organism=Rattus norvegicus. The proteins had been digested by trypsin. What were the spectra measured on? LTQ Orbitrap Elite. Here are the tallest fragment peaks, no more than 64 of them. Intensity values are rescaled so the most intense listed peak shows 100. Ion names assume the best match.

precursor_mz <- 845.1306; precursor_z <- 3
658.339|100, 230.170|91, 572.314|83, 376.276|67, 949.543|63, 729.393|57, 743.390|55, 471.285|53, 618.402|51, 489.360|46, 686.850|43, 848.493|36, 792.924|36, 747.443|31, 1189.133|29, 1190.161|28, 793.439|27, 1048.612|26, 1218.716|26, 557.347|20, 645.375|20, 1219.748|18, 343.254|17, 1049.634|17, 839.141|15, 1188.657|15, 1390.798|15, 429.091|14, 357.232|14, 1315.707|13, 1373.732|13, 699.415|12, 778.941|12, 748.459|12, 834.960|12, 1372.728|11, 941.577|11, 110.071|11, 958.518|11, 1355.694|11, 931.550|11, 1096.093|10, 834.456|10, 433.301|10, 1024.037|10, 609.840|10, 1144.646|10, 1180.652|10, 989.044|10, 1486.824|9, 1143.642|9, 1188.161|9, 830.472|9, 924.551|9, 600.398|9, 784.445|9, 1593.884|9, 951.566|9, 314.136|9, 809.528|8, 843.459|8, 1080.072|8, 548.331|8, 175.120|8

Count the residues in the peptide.
It contains 19 residues.

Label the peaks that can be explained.
- 376.28: y1
- 489.36: y2
- 618.40: y3
- 747.44: y4
- 848.49: y5
- 949.54: y6
- 1048.61: y7
- 1218.72: y9
- 343.25: b1
- 557.35: b3
- 357.23: b4++
- 471.29: b6++
- 572.31: b8++
- 658.34: b10++
- 686.85: b11++
- 743.39: b12++
- 792.92: b13++
- 843.46: b14++
- 600.40: y3-H2O
- 1373.73: y11-NH3
- 230.17: tag ion

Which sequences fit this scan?
(+229.16)-IVDRIDSDGDGLVTTEELK(+229.16) 0.99

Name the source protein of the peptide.
Reticulocalbin-1 (Rcn1, D3ZUB0), residues 81 to 99 (not unique: other genes encoding it, 1).

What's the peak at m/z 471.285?
That peak, m/z 471.285, is b6++: the first 6 residues (IVDRID), charge 2+.

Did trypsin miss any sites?
1 missed: after R4.

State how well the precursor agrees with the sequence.
The error is +0.4 ppm, given a calculated m/z of 845.1302.